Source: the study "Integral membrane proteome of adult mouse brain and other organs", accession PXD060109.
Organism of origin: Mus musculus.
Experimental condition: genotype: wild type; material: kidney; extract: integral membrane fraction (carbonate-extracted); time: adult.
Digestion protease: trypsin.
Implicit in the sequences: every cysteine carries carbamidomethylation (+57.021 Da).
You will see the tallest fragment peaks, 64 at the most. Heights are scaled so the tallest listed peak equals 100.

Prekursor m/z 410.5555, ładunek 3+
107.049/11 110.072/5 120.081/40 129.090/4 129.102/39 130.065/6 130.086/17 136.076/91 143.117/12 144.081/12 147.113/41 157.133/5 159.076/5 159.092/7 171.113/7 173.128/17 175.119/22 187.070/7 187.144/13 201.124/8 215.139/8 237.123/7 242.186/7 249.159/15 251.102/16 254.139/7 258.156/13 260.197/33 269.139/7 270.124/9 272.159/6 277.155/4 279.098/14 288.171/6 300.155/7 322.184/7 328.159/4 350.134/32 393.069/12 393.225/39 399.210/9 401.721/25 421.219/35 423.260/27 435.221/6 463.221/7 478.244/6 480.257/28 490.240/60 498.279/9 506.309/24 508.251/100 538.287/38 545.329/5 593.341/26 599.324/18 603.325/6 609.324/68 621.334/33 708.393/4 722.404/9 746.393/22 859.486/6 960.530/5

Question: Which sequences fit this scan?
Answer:
* RTYSLADYLK [99%]

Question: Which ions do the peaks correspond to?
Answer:
- y1-H2O, 129.102
- y1-NH3, 130.086
- immonium Y, 136.076
- y1, 147.113
- internal AD-CO, 159.076
- internal SL-CO, 173.128
- internal AD, 187.070
- internal SL, 201.124
- y2-H2O, 242.186
- internal YL-CO, 249.159
- internal YS, 251.102
- b2, 258.156
- y2, 260.197
- internal SLA, 272.159
- internal YL, 277.155
- internal DY, 279.098
- internal LAD, 300.155
- internal ADY, 350.134
- a3, 393.225
- b3, 421.219
- y3, 423.260
- internal YSLA, 435.221
- internal LADY, 463.221
- y8-NH3++, 478.244
- a4, 480.257
- b4-H2O, 490.240
- b4, 508.251
- y4, 538.287
- a5, 593.341
- b5-H2O, 603.325
- y5, 609.324
- b5, 621.334
- y6, 722.404
Further peaks fit a co-eluting peptide: VGITLFTVSHR/3 at m/z 410.57, with y1 175.119, y3 399.210, y4 498.279, y5 599.324, y6 746.393, y8 960.530